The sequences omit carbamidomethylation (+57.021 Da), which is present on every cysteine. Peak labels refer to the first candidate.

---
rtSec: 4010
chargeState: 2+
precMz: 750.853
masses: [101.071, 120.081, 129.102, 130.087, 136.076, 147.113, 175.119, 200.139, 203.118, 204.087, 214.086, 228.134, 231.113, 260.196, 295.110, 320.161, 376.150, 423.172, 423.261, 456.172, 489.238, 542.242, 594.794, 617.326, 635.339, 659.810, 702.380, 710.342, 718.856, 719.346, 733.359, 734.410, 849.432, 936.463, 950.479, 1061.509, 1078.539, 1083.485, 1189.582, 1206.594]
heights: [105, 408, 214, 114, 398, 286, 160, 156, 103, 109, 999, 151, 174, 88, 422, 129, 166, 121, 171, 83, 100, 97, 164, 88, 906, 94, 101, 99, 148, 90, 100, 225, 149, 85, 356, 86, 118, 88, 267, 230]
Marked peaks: 101.071 = Imm-Q | 120.081 = Imm-F | 129.102 = y1-H2O | 130.087 = y1-NH3 | 136.076 = Imm-Y | 147.113 = y1 | 231.113 = b2-CH4SO | 260.196 = y2 | 295.110 = b2 | 376.150 = int PDY | 423.172 = b3 | 423.261 = y3 | 594.794 = y10-H2O++ | 617.326 = y5-H2O | 635.339 = y5 | 718.856 = prec-CH4SO++ | 734.410 = y6 | 849.432 = y7 | 950.479 = y8 | 1061.509 = y9-NH3 | 1078.539 = y9 | 1189.582 = y10-NH3 | 1206.594 = y10
Sequence: FM(+15.99)QQTDVPDYLK
P(correct): 0.99
Molecular formula: C67H101N15O22S; Calculated mass: 1499.6966 Da; Cleavages seen: 9 of 11; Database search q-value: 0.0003; Neutral mass: 1499.691 Da; Order taken from the database: F1-M2, P8-D9

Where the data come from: Organism(s): Marchantia polymorpha. Proteolytic enzyme: trypsin. The mass spectrometer used was Q Exactive Plus, with HCD as the fragmentation method.